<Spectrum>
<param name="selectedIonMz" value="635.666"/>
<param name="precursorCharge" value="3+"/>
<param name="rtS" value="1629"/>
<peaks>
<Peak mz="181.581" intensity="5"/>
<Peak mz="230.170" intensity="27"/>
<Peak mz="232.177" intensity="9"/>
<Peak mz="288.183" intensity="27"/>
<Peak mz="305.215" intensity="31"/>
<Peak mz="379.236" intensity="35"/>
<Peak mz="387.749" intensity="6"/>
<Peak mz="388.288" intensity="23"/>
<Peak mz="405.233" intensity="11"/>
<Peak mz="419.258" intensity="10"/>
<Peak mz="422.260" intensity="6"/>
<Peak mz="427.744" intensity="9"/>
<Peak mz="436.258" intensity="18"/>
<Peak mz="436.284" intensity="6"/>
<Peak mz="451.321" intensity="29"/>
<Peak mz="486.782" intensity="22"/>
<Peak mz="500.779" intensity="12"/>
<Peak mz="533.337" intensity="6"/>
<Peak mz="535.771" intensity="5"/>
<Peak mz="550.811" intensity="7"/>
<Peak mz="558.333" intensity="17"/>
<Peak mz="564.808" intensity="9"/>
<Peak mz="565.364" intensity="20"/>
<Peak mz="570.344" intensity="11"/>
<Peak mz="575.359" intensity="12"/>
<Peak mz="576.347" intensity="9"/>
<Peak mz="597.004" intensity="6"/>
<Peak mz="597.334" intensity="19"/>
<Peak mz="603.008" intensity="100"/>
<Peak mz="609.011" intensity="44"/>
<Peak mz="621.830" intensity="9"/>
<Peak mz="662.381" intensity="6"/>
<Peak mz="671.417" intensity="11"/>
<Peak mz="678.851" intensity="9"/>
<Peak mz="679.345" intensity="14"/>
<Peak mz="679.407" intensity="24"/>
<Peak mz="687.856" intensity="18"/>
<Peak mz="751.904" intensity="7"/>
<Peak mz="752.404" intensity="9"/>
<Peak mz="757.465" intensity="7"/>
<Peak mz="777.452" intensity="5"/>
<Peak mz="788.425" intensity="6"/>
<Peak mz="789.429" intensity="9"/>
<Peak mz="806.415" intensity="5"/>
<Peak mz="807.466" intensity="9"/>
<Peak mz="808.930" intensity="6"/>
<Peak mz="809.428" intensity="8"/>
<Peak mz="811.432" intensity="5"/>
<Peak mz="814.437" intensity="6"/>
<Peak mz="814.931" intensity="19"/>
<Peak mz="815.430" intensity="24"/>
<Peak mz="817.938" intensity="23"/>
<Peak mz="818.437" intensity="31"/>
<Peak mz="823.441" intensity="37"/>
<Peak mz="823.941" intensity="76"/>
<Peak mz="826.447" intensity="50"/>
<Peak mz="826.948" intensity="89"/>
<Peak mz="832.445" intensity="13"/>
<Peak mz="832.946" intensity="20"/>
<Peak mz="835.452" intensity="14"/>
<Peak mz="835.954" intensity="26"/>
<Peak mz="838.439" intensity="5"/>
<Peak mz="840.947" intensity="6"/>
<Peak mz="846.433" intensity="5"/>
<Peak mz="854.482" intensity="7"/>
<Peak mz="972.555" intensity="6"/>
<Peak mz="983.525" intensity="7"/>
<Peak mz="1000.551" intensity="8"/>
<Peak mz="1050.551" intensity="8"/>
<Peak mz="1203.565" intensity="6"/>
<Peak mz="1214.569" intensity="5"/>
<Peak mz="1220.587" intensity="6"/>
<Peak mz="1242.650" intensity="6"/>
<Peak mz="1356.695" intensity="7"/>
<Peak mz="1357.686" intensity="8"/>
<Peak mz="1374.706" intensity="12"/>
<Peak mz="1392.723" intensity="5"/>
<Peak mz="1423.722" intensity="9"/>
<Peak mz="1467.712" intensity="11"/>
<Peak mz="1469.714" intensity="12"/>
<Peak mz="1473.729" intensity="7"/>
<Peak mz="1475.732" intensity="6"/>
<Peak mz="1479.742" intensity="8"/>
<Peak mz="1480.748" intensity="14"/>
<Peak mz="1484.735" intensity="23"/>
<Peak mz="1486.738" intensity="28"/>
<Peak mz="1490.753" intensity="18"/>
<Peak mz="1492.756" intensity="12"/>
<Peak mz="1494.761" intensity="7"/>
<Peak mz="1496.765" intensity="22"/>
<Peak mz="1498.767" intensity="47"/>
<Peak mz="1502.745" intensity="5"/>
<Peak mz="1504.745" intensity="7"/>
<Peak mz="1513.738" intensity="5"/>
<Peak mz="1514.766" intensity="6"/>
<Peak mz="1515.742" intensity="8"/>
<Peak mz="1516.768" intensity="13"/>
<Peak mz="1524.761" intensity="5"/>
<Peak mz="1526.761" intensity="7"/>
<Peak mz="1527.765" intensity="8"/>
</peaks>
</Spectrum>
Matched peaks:
451.32 y1+
565.36 y2+
679.41 y3+
807.47 y4+
1050.55 y6+
1486.74 y9+
419.26 b1+
575.36 b2+
288.18 b2++
662.38 y3-NH3+
1469.71 y9-NH3+
558.33 b2-NH3+
671.42 b3-NH3+
757.47 b4-H3PO4+
379.24 b4-H3PO4++
436.26 b5-H3PO4++
1000.55 b6-H3PO4+
500.78 b6-H3PO4++
564.81 b7-H3PO4++
1242.65 b8-H3PO4+
621.83 b8-H3PO4++
1356.70 b9-H3PO4+
678.85 b9-H3PO4++
603.01 parent-H3PO4+++
305.22 intact tag
Likeliest peptide: [TMTpro]-NRIS[Phospho]NEQNNK[TMTpro]
Reliability: 99%
Chemical formula: C63[13C]14H132N21[15N]4O28P | Explained intensity: 30% | Bonds covered: 7 of 9 | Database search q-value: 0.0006 | Taxon: Plasmodium falciparum | Order not shown by the fragments: I3-S4, N5-E6

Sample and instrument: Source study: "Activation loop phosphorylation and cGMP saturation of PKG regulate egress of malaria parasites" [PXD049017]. Sample: Plasmodium falciparum 3D7. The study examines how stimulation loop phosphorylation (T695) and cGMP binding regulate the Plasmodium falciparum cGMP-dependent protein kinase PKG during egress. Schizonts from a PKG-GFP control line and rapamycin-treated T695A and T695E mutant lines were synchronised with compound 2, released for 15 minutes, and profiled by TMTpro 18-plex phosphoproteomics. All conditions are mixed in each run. Experimental condition: strain: 3D7; material: schizonts; treatment: compound 2 for 2 h then washout for 15 min; extract: phosphopeptides (SMOAC TiO2 and Fe-NTA), high pH reversed-phase fraction; tmt mix: PKG-GFP control, pkg T695A and pkg T695E lines (rapamycin treated), 3 biological x 2 technical replicates; fraction: 4. The proteins were cleaved with trypsin. The instrument was Orbitrap Eclipse, and the fragmentation method was HCD.